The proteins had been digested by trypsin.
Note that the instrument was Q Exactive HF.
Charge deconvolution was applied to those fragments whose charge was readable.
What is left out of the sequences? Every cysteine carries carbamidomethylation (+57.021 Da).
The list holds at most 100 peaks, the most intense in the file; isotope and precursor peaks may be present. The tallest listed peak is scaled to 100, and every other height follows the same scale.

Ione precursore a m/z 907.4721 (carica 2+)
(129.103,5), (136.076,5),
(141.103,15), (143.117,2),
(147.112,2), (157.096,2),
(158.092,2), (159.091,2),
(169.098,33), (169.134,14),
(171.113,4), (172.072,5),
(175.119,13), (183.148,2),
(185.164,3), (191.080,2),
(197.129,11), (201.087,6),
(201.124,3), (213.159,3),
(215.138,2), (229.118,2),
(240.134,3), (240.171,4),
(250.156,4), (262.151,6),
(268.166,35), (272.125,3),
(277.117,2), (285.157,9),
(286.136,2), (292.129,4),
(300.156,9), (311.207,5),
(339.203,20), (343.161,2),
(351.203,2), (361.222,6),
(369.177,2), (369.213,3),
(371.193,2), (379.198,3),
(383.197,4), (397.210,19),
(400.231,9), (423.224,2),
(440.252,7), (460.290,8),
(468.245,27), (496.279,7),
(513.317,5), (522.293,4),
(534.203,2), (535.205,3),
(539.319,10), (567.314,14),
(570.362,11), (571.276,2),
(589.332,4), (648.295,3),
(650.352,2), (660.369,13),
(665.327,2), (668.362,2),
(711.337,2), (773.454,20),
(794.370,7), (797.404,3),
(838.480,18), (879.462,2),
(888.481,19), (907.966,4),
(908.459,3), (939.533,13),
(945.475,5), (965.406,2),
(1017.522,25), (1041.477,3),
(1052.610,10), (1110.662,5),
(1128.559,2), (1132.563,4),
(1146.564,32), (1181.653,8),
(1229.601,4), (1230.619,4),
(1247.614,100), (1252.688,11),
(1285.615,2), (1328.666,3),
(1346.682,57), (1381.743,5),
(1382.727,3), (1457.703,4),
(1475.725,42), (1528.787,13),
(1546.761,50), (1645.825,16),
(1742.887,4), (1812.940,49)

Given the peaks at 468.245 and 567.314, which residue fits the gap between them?
Here the gap is 99.069, a match for valine (V) with its residue mass of 99.068.

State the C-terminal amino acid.
Arginine, R.

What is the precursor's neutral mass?
M = (m/z − 1.00728) × 2 = 1812.930 Da.

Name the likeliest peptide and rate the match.
APVAEVTEEDIAEVVSR
Conf.: 90%
Next best: none found

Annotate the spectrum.
175.119 → y1
262.151 → y2
361.222 → y3
460.290 → y4
589.332 → y5
660.369 → y6
773.454 → y7
888.481 → y8
1017.522 → y9
1146.564 → y10
1247.614 → y11
1346.682 → y12
1475.725 → y13
1546.761 → y14
1645.825 → y15
1742.887 → y16
169.098 → b2
268.166 → b3
339.203 → b4
468.245 → b5
567.314 → b6
668.362 → b7
797.404 → b8
1041.477 → b10
158.092 → y1-NH3
1128.559 → y10-H2O
1229.601 → y11-H2O
1328.666 → y12-H2O
665.327 → y12-NH3++
1457.703 → y13-H2O
250.156 → b3-H2O
650.352 → b7-H2O
141.103 → a2
240.171 → a3
311.207 → a4
440.252 → a5
539.319 → a6
143.117 → int VA-CO
169.134 → int PV-CO
171.113 → int VA
197.129 → int PV
201.087 → int AE
201.124 → int VT
229.118 → int EV
300.156 → int VAE
397.210 → int PVAE
496.279 → int PVAEV